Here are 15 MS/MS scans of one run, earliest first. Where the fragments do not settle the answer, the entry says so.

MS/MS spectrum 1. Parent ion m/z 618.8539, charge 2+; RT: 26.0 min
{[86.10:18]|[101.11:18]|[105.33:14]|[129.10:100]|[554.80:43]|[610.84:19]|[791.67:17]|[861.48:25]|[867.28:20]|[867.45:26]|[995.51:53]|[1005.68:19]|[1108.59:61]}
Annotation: y7 = 867.45, y8 +Q = 995.51, y9 +L = 1108.59, y9^2 = 554.80, b7 = 861.48, y1-H2O = 129.10, a1 = 101.11, L/I immonium = 86.10
Assignment: KLQLQLDQTK, carrying a sodium ion in place of a proton (+21.982 Da) at an undetermined site (about even)

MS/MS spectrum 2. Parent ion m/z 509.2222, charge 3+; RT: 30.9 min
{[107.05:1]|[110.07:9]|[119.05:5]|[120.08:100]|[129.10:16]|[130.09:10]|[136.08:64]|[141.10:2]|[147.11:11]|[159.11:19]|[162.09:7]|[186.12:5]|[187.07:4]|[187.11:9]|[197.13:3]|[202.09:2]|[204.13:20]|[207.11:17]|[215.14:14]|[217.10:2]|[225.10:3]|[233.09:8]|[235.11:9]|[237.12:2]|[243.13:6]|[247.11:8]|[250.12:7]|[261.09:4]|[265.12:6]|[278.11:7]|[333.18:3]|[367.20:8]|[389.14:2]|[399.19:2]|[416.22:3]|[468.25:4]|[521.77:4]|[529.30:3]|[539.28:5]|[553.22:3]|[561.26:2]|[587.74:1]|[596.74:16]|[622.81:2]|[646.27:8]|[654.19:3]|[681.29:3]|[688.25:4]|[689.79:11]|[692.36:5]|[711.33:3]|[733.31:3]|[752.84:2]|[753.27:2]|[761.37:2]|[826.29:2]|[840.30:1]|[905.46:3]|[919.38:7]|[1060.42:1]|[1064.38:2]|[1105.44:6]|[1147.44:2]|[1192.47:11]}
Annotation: y1 +K = 147.11, y2 +G = 204.13, y3 +Y = 367.20, y4 +T = 468.25, y5 +A = 539.28, y7 +GD(na) = 733.31, y9 +GE = 919.38, y11 +GE = 1105.44, y11^2 = 553.22, y12 +S = 1192.47, y12^2 = 596.74, y13^2 +V = 646.27, y14^2 +S = 689.79, b2 +FS = 235.11, y1-H2O = 129.10, y1-NH3 = 130.09, y2-H2O = 186.12, y2-NH3 = 187.11, y12-H2O^2 = 587.74, b2-H2O = 217.10, a2 = 207.11, GE internal = 187.07, TY-CO internal = 237.12, TY-H2O internal = 247.11, TY internal = 265.12, F immonium = 120.08, Y immonium = 136.08
Assignment: FSVSGEGEGDATYGK and a sodium ion in place of a proton (+21.982 Da), position not fixed by the fragments (highly likely)

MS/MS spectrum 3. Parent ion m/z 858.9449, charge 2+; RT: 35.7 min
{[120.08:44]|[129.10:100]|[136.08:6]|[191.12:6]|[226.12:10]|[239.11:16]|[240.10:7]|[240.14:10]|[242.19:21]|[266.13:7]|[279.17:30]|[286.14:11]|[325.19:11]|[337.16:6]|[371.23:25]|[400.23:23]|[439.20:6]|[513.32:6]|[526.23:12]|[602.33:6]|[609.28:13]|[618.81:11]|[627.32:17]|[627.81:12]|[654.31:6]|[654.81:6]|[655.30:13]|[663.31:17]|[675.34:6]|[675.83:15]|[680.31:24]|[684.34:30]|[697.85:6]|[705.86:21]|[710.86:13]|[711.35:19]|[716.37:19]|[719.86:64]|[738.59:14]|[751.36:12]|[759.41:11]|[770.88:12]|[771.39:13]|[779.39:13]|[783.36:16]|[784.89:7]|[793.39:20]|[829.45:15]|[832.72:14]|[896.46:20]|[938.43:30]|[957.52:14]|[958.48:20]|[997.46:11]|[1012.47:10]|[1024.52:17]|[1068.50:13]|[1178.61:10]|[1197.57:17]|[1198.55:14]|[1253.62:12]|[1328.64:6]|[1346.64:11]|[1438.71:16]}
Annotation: y2 +FL = 279.17, y8 = 958.48, y12 = 1346.64, b2 +IK = 242.19, b3 +E = 371.23, b7 = 759.41, b8 +H = 896.46, b9 +Q = 1024.52, b11 +TQ = 1253.62, b11^2 = 627.32, b12^2 +N = 684.34, b13 +A = 1438.71, b13^2 = 719.86, b14^2 +F = 793.39, y6-H2O = 675.34, y9-NH3 = 1012.47, y12-H2O = 1328.64, b11-NH3^2 = 618.81, b12-NH3^2 = 675.83, b13-H2O^2 = 710.86, b13-NH3^2 = 711.35, b14-NH3^2 = 784.89, HQ internal = 266.13, AHQ internal = 337.16, F immonium = 120.08
Assignment: IKESMVAHQTQNAFL (almost certain)
Modified residues: none
Monoisotopic mass: 1715.8665 Da

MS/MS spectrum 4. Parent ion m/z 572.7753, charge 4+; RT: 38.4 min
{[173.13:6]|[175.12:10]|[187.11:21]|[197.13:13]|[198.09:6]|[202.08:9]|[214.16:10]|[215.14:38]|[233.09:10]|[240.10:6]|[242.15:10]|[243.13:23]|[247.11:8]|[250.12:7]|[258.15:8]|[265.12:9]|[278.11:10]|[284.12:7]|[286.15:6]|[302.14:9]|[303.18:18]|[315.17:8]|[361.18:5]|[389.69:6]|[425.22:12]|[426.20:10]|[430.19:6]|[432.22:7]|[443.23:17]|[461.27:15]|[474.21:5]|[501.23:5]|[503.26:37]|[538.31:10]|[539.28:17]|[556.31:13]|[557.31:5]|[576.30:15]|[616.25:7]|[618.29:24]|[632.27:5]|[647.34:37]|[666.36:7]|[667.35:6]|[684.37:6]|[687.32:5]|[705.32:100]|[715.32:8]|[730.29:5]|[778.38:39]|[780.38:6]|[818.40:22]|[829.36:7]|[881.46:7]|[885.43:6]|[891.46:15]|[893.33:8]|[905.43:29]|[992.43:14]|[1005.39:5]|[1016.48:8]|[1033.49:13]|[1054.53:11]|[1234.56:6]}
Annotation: y3 +K(cm)QK = 461.27, y4 +D = 576.30, y5 +A = 647.34, y6 +M = 778.38, y6^2 = 389.69, y7 +I = 891.46, y8 +Y = 1054.53, b2 +LE = 243.13, b10 = 1234.56, y2-NH3 = 258.15, y5-H2O^2 = 315.17, a2 = 215.14, DK(cm)Q internal = 430.19, ADK(cm)Q internal = 501.23
Assignment: LEYNYNSHNVYIMADK(cm)QK (less likely); LEYNYNSHNVYIMADKQK(cm) (less likely)
Localization is not certain.

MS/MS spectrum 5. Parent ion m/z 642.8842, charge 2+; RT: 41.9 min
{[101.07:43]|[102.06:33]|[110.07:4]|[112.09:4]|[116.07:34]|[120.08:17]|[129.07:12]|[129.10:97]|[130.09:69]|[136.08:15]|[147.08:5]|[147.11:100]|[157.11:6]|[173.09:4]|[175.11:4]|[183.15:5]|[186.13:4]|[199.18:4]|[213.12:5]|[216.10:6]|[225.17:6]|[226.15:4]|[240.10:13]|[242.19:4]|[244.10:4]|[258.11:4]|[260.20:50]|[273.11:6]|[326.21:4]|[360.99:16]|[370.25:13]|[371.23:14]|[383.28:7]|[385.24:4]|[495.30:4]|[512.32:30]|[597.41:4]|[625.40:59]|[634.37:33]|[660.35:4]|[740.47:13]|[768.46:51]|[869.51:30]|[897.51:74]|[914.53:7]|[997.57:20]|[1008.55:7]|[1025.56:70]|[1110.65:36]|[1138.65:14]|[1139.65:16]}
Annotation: y1 +K = 147.11, y2 +L = 260.20, y5 +E(me)EQ = 660.35, b3 +RIL = 383.28, b4 +E = 512.32, b5 +L = 625.40, b6 +E(me) = 768.46, b7 +E = 897.51, b8 +Q = 1025.56, b9 +L = 1138.65, y1-H2O = 129.10, y1-NH3 = 130.09, y2-H2O = 242.19, y3-H2O = 370.25, y3-NH3 = 371.23, y9-H2O = 1110.65, b4-NH3 = 495.30, b8-NH3 = 1008.55, a5 = 597.41, a6 = 740.47, a7 = 869.51, a8 = 997.57, precursor-NH3^2 = 634.37, EQ-H2O internal = 240.10, EQ internal = 258.11, E(me)E internal = 273.11, Q immonium = 101.07, E immonium = 102.06, R-NH3 immonium = 112.09, b9 iso1 = 1139.65
Assignment: RILELE(me)EQLK (highly likely)
Modified residues: methylation on E6
Monoisotopic mass: 1283.7449 Da

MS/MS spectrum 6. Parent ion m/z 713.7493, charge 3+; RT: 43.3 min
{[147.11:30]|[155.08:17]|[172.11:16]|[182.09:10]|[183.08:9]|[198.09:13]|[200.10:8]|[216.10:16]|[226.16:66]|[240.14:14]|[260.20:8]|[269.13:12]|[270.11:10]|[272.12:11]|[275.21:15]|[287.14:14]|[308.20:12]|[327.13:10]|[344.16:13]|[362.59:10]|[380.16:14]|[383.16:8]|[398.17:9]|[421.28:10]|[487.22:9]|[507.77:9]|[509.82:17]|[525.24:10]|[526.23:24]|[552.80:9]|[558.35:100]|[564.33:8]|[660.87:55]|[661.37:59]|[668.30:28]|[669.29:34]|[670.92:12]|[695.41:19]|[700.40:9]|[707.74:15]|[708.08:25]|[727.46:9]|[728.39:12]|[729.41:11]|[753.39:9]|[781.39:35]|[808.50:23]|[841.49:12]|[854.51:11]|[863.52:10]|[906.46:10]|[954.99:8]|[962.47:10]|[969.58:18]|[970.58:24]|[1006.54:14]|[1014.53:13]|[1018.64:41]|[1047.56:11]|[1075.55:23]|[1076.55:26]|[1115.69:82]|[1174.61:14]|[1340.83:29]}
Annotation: y1 +K = 147.11, y2 +K = 275.21, y6 = 695.41, y7 +L = 808.50, y9 +PI = 1018.64, y9^2 = 509.82, y10 +P = 1115.69, y10^2 = 558.35, y12 +PK = 1340.83, y12^2 = 670.92, y13^2 +L = 727.46, y17^2 = 970.58, b2 +QA = 200.10, b3 +S = 287.14, y15-NH3^2 = 854.51, b2-H2O = 182.09, b2-NH3 = 183.08, b3-H2O = 269.13, b3-NH3 = 270.11, b4-NH3 = 398.17, b5-H2O = 525.24, b5-NH3 = 526.23, b6-H2O = 668.30, b6-NH3 = 669.29, b7-H2O = 781.39, b9-H2O = 1006.54, a2 = 172.11, precursor-H2O^3 = 707.74, precursor-NH3^3 = 708.08, SQ-H2O internal = 198.09, SQ internal = 216.10, PK internal = 226.16, QE(me) internal = 272.12, PPI internal = 308.20, SQQ internal = 344.16, PPIL internal = 421.28, SQQE(me) internal = 487.22
Assignment: QASQQE(me)LPKPPILSGYLKK (highly likely)
Modified residues: methylation on E6
Monoisotopic mass: 2138.2099 Da

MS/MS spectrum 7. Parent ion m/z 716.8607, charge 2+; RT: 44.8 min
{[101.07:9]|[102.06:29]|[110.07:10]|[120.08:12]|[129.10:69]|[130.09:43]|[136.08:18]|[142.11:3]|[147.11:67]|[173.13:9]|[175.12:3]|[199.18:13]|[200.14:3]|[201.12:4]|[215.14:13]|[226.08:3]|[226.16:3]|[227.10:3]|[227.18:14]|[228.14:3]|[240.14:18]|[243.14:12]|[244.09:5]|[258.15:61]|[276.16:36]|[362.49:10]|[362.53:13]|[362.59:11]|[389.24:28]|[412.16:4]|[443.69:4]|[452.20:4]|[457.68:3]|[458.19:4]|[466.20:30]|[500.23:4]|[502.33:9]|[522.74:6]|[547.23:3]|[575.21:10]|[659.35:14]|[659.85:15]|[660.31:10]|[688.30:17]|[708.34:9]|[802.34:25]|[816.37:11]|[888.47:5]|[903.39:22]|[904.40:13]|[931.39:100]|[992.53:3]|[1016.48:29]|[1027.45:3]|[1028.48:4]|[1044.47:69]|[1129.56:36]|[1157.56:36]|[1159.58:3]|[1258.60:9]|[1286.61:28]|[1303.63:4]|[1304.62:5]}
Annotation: -
Assignment: no reliable match

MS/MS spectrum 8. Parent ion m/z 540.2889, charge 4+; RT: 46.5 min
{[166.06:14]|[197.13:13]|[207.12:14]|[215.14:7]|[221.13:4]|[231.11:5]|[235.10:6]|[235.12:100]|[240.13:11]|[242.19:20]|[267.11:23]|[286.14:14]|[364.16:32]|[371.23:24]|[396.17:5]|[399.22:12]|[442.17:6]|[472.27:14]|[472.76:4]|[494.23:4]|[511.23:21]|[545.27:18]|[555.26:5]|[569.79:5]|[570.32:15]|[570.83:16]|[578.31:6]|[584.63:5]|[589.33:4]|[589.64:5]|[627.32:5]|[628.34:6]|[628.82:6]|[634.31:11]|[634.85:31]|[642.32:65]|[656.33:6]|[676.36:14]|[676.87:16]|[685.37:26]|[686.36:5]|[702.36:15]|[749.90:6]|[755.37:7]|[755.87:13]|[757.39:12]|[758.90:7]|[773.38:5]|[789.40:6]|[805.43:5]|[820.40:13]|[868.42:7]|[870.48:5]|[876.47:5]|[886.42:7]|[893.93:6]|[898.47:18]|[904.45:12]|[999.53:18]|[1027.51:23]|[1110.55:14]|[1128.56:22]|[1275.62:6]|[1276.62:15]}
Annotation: y4 = 545.27, y5 +P = 642.32, y6 +F = 789.40, y11^2 = 686.36, y13^2 +SS = 773.38, b2 +IK = 242.19, b3 +E = 371.23, b8^2 = 472.27, b10^2 +PV = 570.32, b11^2 +E = 634.85, b12^2 +T = 685.37, b13^2 +F = 758.90, b16^3 +PHE = 627.32, b12-H2O^2 = 676.36, b12-NH3^2 = 676.87, b13-H2O^2 = 749.90, PHE internal = 364.16, FPHE internal = 511.23, b10^2 iso1 = 570.83
Assignment: IKELESSRPVETFPHEFL (almost certain)
Modified residues: none
Monoisotopic mass: 2157.1106 Da

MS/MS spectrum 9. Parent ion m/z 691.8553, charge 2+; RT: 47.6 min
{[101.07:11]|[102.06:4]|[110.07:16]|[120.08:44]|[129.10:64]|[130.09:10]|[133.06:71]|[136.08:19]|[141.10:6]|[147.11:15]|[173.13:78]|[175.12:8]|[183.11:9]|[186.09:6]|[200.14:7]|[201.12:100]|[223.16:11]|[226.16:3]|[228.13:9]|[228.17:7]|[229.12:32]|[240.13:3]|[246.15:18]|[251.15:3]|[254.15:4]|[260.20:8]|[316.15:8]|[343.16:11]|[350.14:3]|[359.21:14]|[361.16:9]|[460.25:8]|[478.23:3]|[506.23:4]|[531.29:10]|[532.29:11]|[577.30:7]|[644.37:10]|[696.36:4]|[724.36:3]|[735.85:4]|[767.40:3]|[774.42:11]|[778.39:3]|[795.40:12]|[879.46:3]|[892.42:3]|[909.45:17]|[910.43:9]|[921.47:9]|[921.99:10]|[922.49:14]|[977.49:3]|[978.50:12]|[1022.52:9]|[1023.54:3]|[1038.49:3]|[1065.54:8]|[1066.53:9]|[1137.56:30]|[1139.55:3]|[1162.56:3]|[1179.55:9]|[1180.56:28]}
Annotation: y1 +N = 133.06, y2 +I = 246.15, b2 +VK = 228.17, b5 +EGY = 577.30, b6 +F = 724.36, b7 +A = 795.40, b8 +N = 909.45, b9 +I = 1022.52, b10 +D = 1137.56, y2-H2O = 228.13, y2-NH3 = 229.12, y3-H2O = 343.16, b7-NH3 = 778.39, b8-NH3 = 892.42, EGY internal = 350.14, KEGY internal = 478.23, E immonium = 102.06, F immonium = 120.08, Y immonium = 136.08
Assignment: VKEGYFANIDIN (almost certain)
Modified residues: none
Monoisotopic mass: 1381.6878 Da

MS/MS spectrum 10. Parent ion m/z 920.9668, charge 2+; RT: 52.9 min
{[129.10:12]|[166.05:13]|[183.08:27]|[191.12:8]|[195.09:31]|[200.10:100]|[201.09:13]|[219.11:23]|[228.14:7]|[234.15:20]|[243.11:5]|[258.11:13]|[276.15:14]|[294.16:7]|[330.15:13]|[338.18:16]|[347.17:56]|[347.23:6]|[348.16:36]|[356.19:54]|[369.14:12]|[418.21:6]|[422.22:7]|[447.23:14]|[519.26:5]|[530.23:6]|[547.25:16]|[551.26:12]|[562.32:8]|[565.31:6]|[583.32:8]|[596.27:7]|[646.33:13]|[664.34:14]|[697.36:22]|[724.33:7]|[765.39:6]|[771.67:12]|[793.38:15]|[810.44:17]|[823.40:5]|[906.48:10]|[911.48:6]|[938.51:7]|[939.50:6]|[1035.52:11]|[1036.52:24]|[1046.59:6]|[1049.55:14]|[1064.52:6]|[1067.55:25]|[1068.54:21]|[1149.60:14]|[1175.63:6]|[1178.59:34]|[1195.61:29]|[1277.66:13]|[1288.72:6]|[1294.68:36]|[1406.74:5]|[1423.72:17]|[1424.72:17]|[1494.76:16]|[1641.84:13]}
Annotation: y3 +HSL = 356.19, y5 +QV = 583.32, y6 +N = 697.36, y7 +L = 810.44, y8 +Q = 938.51, y9 +E = 1067.55, y10 +Q = 1195.61, y11 +V = 1294.68, y12 +E = 1423.72, y13 +A = 1494.76, y14 +F = 1641.84, b2 +AQ = 200.10, b3 +F = 347.17, b4 +A = 418.21, b5 +E = 547.25, b6 +V = 646.33, y3-H2O = 338.18, y5-H2O = 565.31, y9-H2O = 1049.55, y10-NH3 = 1178.59, y11-NH3 = 1277.66, b2-NH3 = 183.08, b3-NH3 = 330.15, b5-NH3 = 530.23, a5 = 519.26, FA-CO internal = 191.12, AE internal = 201.09, FA internal = 219.11, VQ internal = 228.14, NQ internal = 243.11, QE internal = 258.11, FAE internal = 348.16, FAEV internal = 447.23, y12 iso1 = 1424.72
Assignment: AQFAEVQEQLNQVHSL (almost certain)
Modified residues: none
Monoisotopic mass: 1839.9115 Da

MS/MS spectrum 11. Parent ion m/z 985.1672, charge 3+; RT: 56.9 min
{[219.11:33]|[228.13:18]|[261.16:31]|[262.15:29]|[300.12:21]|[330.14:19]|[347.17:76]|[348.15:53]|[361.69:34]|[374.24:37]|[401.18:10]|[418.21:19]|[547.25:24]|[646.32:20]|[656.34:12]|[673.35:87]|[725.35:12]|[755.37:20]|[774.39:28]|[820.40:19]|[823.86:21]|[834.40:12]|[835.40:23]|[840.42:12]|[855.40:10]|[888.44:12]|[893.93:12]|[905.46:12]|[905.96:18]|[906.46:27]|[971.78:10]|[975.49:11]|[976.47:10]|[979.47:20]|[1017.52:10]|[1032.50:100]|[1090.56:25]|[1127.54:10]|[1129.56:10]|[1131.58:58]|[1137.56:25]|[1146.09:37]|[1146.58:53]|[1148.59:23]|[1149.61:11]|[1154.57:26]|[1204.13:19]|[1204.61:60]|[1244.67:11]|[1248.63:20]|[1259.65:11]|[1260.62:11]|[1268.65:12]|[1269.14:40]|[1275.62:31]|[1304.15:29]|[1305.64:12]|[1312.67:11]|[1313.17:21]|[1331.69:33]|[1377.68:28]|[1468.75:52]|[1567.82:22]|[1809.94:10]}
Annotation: y2 +NK = 261.16, y3 +L = 374.24, y6 +PSD = 673.35, y7 +T = 774.39, y8 +N = 888.44, y9 +S = 975.49, y10 +G = 1032.50, y11 +V = 1131.58, y12 +L = 1244.67, y13 +S = 1331.69, y14 +H = 1468.75, y15 +V = 1567.82, y17 +NQ = 1809.94, y17^2 = 905.46, y21^2 = 1154.57, y22^2 +V = 1204.13, y23^2 +E = 1268.65, y24^2 +A = 1304.15, y25^2 +F = 1377.68, b3 +AQF = 347.17, b4 +A = 418.21, b5 +E = 547.25, b6 +V = 646.32, b15^2 = 855.40, b20^2 = 1090.56, y19-NH3^2 = 1017.52, y23-H2O^2 = 1259.65, b3-NH3 = 330.14, b4-NH3 = 401.18, b10-NH3 = 1127.54, precursor-NH3^3 = 979.47, FA internal = 219.11, VQ internal = 228.13, PSD internal = 300.12, FAE internal = 348.15, y17^2 iso1 = 905.96, y17^2 iso2 = 906.46
Assignment: AQFAEVQEQLNQVHSLVGSNTPSDLNK (more likely than not)

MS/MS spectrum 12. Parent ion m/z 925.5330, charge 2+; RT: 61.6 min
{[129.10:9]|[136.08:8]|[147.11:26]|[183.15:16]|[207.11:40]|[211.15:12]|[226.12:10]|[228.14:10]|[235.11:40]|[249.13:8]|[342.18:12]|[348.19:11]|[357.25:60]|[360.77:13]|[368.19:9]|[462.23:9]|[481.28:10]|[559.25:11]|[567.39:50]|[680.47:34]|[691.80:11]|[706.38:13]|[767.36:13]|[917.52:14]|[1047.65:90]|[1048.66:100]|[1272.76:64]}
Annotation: y1 +K = 147.11, y3 +PI = 357.25, y5 +PL = 567.39, y6 +L = 680.47, y10 = 1047.65, y12 +PQ = 1272.76, b2 +SF = 235.11, b3 +I = 348.19, b4 +N = 462.23, y1-H2O = 129.10, b5-NH3 = 559.25, a2 = 207.11, LP-CO internal = 183.15, LP internal = 211.15, PQ internal = 226.12, IN internal = 228.14, INN internal = 342.18, PNGV internal = 368.19, y10 iso1 = 1048.66
Assignment: SFINNPQPNGVLPLPIK as its M+2 isotope (almost certain)
Modified residues: none
Monoisotopic mass: 1847.0305 Da

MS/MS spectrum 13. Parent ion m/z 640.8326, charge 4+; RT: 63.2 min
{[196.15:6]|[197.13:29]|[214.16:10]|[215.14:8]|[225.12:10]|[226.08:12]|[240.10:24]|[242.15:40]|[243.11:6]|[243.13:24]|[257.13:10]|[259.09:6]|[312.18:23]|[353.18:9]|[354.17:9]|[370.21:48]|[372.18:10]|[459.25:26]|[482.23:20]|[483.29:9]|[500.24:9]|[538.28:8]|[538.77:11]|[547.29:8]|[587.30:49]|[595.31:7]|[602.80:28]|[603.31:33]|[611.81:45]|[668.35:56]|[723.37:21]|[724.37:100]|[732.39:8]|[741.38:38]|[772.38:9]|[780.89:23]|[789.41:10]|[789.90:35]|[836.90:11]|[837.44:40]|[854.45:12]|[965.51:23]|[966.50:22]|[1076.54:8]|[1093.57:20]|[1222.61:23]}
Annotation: y2 +HR = 312.18, y3 +F = 459.25, y4 +Q = 587.30, y5 +H = 724.37, y6 +L = 837.44, y7 +Q = 965.51, y8 +Q = 1093.57, y8^2 = 547.29, y9 +E = 1222.61, y9^2 = 611.81, y10^2 +L = 668.35, y11^2 +Q = 732.39, y12^2 +N = 789.41, b2 +IQ = 242.15, b3 +Q = 370.21, b4 +I = 483.29, b6 +EE = 741.38, y5-NH3^2 = 354.17, y8-NH3 = 1076.54, y8-NH3^2 = 538.77, y9-H2O^2 = 602.80, y12-NH3^2 = 780.89, b2-NH3 = 225.12, b3-NH3 = 353.18, b5-NH3 = 595.31, b6-H2O = 723.37, a2 = 214.16, IE-CO internal = 215.14, NQ internal = 243.11, IE internal = 243.13, QQ internal = 257.13, EE internal = 259.09, IEE internal = 372.18, QIEE internal = 500.24, y9-H2O^2 iso1 = 603.31
Assignment: IQQIEELENQLEQQLHQFHR (more likely than not)

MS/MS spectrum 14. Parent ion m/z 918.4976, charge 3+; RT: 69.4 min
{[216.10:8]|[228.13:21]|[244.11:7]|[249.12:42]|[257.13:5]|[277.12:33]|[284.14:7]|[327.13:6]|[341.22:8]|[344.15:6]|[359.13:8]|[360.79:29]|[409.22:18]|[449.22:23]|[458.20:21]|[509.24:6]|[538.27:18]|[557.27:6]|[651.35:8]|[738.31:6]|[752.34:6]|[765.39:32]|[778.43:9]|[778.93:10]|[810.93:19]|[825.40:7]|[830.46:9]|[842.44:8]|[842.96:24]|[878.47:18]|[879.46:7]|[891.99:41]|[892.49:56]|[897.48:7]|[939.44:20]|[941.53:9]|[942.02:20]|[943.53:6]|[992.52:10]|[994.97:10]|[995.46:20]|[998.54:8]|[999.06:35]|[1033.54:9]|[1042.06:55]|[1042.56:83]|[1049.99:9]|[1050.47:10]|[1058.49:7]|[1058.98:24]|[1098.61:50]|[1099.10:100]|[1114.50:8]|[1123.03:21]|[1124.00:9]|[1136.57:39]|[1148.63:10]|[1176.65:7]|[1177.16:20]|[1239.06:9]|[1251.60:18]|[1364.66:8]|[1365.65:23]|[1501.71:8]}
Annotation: y13^2 = 778.43, y14^2 +Q = 842.44, y15^2 +V = 891.99, y16^2 +V = 941.53, y17^2 +N = 998.54, y18^2 +S = 1042.06, y19^2 +L = 1098.61, y21^2 +GV = 1176.65, b4 = 458.20, b5 +V = 557.27, y8-NH3 = 1042.56, y18-NH3^2 = 1033.54, b13-NH3 = 1364.66, DWG internal = 359.13, y13^2 iso1 = 778.93, y15^2 iso1 = 892.49, y21^2 iso1 = 1177.16
Assignment: VDWGVLSNVVQSPAQIRPLFNQER as its M+1 isotope (highly likely)
Modified residues: none
Monoisotopic mass: 2751.4456 Da

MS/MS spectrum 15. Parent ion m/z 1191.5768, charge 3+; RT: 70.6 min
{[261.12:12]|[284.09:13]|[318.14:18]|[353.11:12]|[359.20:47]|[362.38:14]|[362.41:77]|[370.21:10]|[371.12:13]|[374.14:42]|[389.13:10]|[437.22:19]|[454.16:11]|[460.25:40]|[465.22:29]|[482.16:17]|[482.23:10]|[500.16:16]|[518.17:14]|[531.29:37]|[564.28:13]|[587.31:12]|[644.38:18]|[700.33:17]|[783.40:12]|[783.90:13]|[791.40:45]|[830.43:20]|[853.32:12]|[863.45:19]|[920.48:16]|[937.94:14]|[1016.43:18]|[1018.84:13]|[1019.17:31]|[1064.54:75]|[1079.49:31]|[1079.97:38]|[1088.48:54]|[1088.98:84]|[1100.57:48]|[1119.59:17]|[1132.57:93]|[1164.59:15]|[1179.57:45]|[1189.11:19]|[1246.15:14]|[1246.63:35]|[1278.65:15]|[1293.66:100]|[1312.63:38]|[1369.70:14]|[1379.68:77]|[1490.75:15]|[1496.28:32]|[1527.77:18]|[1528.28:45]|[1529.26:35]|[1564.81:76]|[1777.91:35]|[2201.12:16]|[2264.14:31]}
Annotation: y3 +PSR = 359.20, y4 +T = 460.25, y5 +A = 531.29, y6 +L = 644.38, y8 +FE = 920.48, y10 +SG = 1064.54, y11 +D = 1179.57, y12 +V = 1278.65, y13 +T = 1379.68, y14^2 +K(cm) = 783.40, y22^2 = 1246.63, y24^2 +FV = 1369.70, y27^2 +PYG = 1528.28, b4 = 389.13, b5 +E = 518.17, y20-CH4SO = 2201.12, b3-H2O = 284.09, b4-H2O = 371.12, b5-H2O = 500.16, b19-H2O^2 = 1088.48, b19-NH3^2 = 1088.98, PYG internal = 318.14, PEM(ox) internal = 374.14, PYGF internal = 465.22, PYGFV internal = 564.28
Assignment: EGDSEPYGFVNLPEM(ox)INVK(cm)TVDSGFELATPSR (less likely)

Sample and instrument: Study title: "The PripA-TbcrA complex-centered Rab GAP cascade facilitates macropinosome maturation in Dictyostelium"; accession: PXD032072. Sample source (organism): Dictyostelium discoideum. Enzymatic digestion was performed using trypsin. The instrument in this experiment was Q Exactive; ions were fragmented by HCD.